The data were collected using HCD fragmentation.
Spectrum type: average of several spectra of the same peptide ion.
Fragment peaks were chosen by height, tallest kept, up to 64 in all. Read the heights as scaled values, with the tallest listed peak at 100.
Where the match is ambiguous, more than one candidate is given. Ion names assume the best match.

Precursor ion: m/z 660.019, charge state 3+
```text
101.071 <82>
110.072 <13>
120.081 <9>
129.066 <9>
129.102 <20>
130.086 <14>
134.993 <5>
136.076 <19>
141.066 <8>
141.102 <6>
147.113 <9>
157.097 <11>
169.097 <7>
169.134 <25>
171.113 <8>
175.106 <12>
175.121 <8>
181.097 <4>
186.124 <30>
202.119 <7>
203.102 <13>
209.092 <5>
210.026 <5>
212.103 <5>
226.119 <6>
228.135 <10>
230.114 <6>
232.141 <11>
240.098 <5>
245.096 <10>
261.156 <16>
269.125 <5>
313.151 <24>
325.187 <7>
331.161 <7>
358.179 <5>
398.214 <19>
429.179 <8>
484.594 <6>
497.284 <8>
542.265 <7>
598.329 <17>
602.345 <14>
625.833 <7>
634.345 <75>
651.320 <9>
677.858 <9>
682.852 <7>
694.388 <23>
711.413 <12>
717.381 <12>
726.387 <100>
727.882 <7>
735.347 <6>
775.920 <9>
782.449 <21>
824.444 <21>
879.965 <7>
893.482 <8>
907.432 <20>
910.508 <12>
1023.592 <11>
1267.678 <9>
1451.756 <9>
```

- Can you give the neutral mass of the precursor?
  1977.035 Da; that is (m/z − 1.00728) times 3.

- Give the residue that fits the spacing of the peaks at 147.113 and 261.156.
  For a gap of 114.043, the match is asparagine (N), with residue mass 114.043.

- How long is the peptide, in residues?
  Residue count: 18.

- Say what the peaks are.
  imm(Q) 101.071, imm(H) 110.072, y1-H2O 129.102, y1-NH3 130.086, y1 147.113, a2 175.106, internal TQ-CO 202.119, b2 203.102, internal TQ-H2O 212.103, internal QP 226.119, internal TQ 230.114, internal PM(ox) 245.096, y2 261.156, b3-H2O 313.151, internal QPV 325.187, b3 331.161, internal PM(ox)I 358.179, y3 398.214, internal PSPM(ox) 429.179, y4 497.284, internal PSPM(ox)I 542.265, y5 598.329, y11-CH4SO^2 602.345, y11-NH3^2 625.833, y11^2 634.345, y12^2 677.858, y6-NH3 694.388, y6 711.413, y13-H2O^2 717.381, y13^2 726.387, y14^2 775.920, y7 782.449, y15^2 824.444, y16-NH3^2 879.965, y8-NH3 893.482, y8 910.508, y9 1023.592, y13 1451.756

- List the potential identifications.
  TTQPVPSPM(ox)IQALTVHNK - near certain

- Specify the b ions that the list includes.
  b2 and b3.

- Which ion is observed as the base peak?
  m/z 726.387 is due to y13^2, that is, the last 13 residues (PSPMIQALTVHNK), charge 2+.

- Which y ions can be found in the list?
  y1, y2, y3, y4, y5, y6, y7, y8, y9, y11, y12, y13, y14 and y15.

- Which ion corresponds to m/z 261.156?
  m/z 261.156: y2, the last 2 residues (NK), charge 1+.